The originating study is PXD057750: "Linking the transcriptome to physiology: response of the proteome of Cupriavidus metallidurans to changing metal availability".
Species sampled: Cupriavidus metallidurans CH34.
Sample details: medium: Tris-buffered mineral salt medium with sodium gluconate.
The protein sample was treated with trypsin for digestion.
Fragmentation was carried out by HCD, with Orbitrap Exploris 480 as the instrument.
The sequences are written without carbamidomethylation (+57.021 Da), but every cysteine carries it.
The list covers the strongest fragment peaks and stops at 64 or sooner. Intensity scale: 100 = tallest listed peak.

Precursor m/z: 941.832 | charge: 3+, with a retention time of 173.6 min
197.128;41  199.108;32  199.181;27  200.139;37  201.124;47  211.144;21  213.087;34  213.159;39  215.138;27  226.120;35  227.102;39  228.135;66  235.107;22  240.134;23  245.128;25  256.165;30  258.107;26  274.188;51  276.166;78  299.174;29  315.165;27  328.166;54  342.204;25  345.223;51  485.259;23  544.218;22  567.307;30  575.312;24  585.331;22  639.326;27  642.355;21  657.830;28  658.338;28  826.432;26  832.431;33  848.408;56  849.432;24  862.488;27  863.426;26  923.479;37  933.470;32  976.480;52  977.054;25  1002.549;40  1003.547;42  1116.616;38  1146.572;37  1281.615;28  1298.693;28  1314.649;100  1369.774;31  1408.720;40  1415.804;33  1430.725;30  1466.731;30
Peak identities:
y2 +TR: 276.166
y5 +AID: 575.312
y8 +TGD: 848.408
y11 +GLQ: 1146.572
y13 +PA: 1314.649
y13²⁺: 657.830
First choice: SNTPALLSELAAILDPAGLQTGDAIDTR
Estimated probability: 60%
Could also be: something unlisted (prob. 40%)